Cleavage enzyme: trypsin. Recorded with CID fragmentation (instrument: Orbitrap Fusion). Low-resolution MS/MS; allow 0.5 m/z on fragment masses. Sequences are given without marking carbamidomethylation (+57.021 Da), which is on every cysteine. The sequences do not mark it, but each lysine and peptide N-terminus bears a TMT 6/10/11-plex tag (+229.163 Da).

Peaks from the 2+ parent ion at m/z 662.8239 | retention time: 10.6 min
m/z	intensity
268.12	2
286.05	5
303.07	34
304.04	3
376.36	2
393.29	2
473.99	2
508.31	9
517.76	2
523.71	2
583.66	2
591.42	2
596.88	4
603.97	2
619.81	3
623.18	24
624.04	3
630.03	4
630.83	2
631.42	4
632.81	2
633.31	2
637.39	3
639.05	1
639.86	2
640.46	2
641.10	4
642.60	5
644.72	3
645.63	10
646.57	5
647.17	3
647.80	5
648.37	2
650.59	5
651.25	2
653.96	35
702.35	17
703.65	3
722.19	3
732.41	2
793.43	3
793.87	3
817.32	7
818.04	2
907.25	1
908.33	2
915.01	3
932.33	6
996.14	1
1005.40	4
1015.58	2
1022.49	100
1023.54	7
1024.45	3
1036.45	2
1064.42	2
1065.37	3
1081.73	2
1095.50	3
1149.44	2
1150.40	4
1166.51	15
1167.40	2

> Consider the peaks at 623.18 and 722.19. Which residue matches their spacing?
Between the peaks lies a gap of 99.01, matching valine (V), for which the residue mass is 99.07.

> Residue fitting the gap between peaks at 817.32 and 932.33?
The step is 115.01; aspartate (D) has residue mass 115.03 and matches it.

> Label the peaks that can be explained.
303.07: y2 +QR, 702.35: y6, 817.32: y7 +D, 932.33: y8 +D, 393.29: b1 +Y, 508.31: b2 +D, 623.18: b3 +D, 722.19: b4 +V, 793.43: b5 +A, 1022.49: b7 +ND, 1150.40: b8 +Q, 286.05: y2-NH3, 1005.40: b7-NH3, 653.96: prec-H2O 2+, 624.04: b3 M+1, 1023.54: b7 M+1

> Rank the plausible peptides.
* YDDVANDQR, 0.99

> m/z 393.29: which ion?
At m/z 393.29 the ion is b1, which denotes the first residue (Y), charge 1+.

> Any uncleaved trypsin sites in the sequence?
Zero.

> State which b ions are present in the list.
b1, b2, b3, b4, b5, b7 and b8.

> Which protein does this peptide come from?
Protein translocase subunit SecA (secA, Q8X996), residues 648 to 656.